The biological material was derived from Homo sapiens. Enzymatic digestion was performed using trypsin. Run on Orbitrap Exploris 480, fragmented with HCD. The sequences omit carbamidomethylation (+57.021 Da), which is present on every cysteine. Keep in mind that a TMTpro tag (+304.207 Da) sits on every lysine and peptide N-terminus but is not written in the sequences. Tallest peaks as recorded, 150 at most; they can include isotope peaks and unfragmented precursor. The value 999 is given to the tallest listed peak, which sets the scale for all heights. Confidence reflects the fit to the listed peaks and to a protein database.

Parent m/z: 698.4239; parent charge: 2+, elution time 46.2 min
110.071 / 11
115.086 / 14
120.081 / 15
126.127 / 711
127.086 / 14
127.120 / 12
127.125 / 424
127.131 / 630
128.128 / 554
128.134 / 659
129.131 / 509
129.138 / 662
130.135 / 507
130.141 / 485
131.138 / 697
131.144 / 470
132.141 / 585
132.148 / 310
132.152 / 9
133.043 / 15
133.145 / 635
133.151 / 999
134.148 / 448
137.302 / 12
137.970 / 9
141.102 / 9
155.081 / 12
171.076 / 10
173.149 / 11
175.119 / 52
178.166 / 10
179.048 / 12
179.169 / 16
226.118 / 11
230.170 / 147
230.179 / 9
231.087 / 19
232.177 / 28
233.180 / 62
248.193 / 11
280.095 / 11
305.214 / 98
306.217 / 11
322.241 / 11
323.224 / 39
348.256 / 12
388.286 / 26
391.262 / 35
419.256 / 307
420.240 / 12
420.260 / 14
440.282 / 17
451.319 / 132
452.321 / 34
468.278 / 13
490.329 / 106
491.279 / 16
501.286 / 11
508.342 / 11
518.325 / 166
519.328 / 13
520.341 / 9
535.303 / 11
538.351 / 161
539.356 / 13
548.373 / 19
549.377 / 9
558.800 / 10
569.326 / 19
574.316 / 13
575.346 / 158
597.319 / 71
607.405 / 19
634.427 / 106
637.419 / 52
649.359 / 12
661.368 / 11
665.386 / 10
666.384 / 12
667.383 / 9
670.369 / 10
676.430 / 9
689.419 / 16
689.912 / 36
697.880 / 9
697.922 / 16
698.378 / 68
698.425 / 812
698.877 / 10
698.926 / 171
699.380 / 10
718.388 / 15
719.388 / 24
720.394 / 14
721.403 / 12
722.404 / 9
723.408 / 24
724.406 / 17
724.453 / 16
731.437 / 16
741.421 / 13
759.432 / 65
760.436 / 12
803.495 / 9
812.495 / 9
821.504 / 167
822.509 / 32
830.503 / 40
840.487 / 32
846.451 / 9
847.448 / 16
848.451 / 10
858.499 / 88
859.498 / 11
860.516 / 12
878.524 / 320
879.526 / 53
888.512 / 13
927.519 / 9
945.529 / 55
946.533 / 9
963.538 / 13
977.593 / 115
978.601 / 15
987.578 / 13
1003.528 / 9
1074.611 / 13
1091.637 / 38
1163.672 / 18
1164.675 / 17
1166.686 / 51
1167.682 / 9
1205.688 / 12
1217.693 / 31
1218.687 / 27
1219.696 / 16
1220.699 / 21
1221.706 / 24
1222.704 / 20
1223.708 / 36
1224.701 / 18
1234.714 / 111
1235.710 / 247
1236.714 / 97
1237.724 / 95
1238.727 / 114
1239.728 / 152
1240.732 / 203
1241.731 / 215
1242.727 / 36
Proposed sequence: NVGPSVSK (confidence 99%)
Calculated mass: 1394.8379 Da
Mass error: -3.3 ppm
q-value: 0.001
From protein: Fibronectin (FN1, P02751)
Taxon: Homo sapiens
Precursor neutral mass: 1394.833 Da
Matched peaks: y1 = 451.32, y2 = 538.35, y3 = 637.42, y4 = 724.45, y5 = 821.50, y6 = 878.52, y7 = 977.59, b1 = 419.26, b2 = 518.33, b3 = 575.35, b5 = 759.43, b6 = 858.50, b7 = 945.53, y2-H2O = 520.34, y5-H2O = 803.50, y6-H2O = 860.52, b5-H2O = 741.42, b6-H2O = 840.49, b7-H2O = 927.52, a1 = 391.26, a2 = 490.33, a5 = 731.44, a6 = 830.50, precursor-H2O(2+) = 689.42, precursor-NH3(2+) = 689.91, precursor(2+) = 698.43, int(GP-CO) = 127.09, int(GP) = 155.08, intact tag = 305.21, reporter = 126.13, reporter = 127.12, reporter = 127.13, reporter = 127.13, reporter = 128.13, reporter = 128.13, reporter = 129.13, reporter = 129.14, reporter = 130.14, reporter = 130.14, reporter = 131.14, reporter = 131.14, reporter = 132.14, reporter = 132.15, reporter = 132.15, reporter = 133.15, reporter = 133.15, reporter = 134.15, intact tag+i = 306.22, b1+i = 420.26, y1+i = 452.32, b2+i = 519.33, y2+i = 539.36, precursor(2+)+i = 698.93, b5+i = 760.44, y5+i = 822.51, b6+i = 859.50, y6+i = 879.53, b7+i = 946.53, y7+i = 978.60